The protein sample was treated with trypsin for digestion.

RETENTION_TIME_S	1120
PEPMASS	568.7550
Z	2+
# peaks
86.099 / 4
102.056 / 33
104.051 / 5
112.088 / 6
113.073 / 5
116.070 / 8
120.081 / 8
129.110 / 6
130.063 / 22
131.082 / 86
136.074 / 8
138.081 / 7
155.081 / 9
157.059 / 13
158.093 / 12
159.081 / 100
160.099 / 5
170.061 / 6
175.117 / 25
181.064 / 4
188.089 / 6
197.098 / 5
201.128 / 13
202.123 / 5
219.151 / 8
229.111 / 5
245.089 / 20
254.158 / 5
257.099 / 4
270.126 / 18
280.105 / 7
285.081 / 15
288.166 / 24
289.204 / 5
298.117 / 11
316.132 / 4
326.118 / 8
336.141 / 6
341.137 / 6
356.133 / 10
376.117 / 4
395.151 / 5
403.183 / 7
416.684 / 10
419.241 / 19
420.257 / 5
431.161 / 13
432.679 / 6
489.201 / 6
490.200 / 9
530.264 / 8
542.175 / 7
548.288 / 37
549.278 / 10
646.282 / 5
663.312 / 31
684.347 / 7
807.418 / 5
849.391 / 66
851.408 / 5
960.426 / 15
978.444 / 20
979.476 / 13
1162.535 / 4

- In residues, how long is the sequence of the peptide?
  9 amino acid residues.

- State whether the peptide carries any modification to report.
  No modifications to list.

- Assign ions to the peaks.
    175.12 y1 +R
  419.24 y3 +ML
  548.29 y4 +E
  663.31 y5 +D
  849.39 y6 +W
  978.44 y7 +E
  159.08 b2 +SA
  158.09 y1-NH3
  530.26 y4-H2O
  646.28 y5-NH3
  416.68 y6-NH3(2+)
  960.43 y7-H2O
  131.08 a2
  298.12 int(EW-H2O)
  316.13 int(EW)
  376.12 int(DEM)
  431.16 int(EWD)
  489.20 int(DEML)
  86.10 imm L/I
  102.06 imm E
  104.05 imm M
  112.09 imm R-NH3
  129.11 imm R

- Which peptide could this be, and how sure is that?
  {"SAEWDEMLR": "99%"}

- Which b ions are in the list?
  b2.

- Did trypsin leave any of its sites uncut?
  No missed sites.